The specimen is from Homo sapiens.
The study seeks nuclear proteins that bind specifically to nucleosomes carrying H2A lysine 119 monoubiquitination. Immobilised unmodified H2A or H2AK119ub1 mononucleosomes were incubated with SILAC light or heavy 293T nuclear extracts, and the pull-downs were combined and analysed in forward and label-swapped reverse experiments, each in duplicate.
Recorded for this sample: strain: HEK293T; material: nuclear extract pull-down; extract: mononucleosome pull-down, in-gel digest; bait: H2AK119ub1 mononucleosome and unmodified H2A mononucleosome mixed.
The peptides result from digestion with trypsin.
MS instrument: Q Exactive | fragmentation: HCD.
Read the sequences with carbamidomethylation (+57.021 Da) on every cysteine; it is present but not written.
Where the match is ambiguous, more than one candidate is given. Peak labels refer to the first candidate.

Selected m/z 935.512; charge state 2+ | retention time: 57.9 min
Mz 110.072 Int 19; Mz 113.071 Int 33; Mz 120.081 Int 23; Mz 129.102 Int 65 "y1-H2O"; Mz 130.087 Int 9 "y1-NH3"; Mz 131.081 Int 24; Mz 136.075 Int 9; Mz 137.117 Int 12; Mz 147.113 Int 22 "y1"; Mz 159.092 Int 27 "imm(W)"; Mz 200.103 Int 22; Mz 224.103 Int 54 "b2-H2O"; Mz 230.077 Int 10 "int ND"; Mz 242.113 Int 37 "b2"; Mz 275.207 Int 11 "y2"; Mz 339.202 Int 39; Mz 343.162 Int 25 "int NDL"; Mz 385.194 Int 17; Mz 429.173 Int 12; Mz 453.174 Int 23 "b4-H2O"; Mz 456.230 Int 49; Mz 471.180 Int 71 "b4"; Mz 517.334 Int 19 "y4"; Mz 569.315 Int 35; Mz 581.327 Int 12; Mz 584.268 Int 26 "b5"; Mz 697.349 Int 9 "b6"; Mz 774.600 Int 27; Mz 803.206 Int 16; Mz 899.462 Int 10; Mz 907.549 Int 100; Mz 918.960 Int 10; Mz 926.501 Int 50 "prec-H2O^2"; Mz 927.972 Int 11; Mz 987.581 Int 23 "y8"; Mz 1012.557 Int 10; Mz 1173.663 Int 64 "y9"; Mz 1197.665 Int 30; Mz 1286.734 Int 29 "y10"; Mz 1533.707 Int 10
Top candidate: [+42.0106]-AQNDLIWNIKDELKK
ID confidence: 75%